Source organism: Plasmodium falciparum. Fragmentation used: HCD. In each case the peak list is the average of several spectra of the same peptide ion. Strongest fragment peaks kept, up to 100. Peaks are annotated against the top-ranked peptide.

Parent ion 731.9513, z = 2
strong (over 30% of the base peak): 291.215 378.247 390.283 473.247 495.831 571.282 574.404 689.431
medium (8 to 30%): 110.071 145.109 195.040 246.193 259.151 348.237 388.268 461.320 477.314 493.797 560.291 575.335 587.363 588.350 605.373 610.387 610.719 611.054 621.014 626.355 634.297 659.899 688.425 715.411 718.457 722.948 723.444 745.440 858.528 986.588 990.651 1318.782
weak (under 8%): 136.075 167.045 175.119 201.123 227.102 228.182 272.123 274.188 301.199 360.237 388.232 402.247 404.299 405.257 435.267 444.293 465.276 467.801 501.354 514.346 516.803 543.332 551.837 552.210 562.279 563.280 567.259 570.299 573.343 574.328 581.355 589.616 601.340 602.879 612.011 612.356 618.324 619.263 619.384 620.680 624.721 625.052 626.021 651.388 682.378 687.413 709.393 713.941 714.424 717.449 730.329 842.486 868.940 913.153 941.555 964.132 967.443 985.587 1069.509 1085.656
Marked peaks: y1 = 291.22, y2 = 378.25, y3 = 477.31, y4 = 605.37, y5 = 718.46, y6 = 990.65, y6++ = 495.83, y8++ = 602.88, b1 = 259.15, b3 = 473.25, b4 = 745.44, b5 = 858.53, b6 = 986.59, b6++ = 493.80, b7 = 1085.66, b7++ = 543.33, y1-NH3 = 274.19, y2-H2O = 360.24, y4-H2O = 587.36, y4-NH3 = 588.35, a4 = 717.45, precursor-H2O++ = 722.95, precursor-NH3++ = 723.44, internal DK(+144.10) = 388.23, internal K(+144.10)IQ = 514.35, cleaved tag = 145.11
Call: (+144.10)-NVDK(+144.10)IQVSK(+144.10) (high, 99%)
Mods: an iTRAQ 4-plex tag on the N-terminus, an iTRAQ 4-plex tag on K4 and an iTRAQ 4-plex tag on K9
Calculated monoisotopic mass: 1461.8880 Da
Backbone bonds with an ion: 7 of 8
Protein: High molecular weight rhoptry protein 2 (RhopH2, C0H571)